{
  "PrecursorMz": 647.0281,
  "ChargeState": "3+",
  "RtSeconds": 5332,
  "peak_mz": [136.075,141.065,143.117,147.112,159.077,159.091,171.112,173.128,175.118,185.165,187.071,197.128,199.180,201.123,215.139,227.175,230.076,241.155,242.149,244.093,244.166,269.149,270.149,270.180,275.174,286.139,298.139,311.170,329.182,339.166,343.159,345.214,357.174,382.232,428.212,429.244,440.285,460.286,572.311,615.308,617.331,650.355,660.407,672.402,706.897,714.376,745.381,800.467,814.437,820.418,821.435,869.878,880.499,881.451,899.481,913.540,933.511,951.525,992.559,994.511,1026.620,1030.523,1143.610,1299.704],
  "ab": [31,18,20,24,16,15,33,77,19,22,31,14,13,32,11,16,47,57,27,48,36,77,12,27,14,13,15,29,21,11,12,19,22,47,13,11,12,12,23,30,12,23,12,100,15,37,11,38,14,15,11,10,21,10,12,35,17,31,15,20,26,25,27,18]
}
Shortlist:
1. ADGLAVIGVLMK(cam)VGEANPK, likely, 70%
Marked peaks:
147.11 y1+
244.17 y2+
429.24 y4+
615.31 y6+
714.38 y7+
1030.52 y9+
1143.61 y10+
572.31 y10++
1299.70 y12+
650.36 y12++
706.90 y13++
187.07 b2+
244.09 b3+
357.17 b4+
428.21 b5+
339.17 b4-H2O+
159.08 a2+
329.18 a4+
242.15 int GLA
270.18 int VIG
286.14 int DGL

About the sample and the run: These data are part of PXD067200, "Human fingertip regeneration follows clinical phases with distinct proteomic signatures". The sample is from Homo sapiens. Recorded for this sample: material: wound fluid; clinical group: fingertip amputation wound; treatment: silicone finger cap. Proteins were subjected to digestion with trypsin. What were the spectra measured on? Q Exactive HF.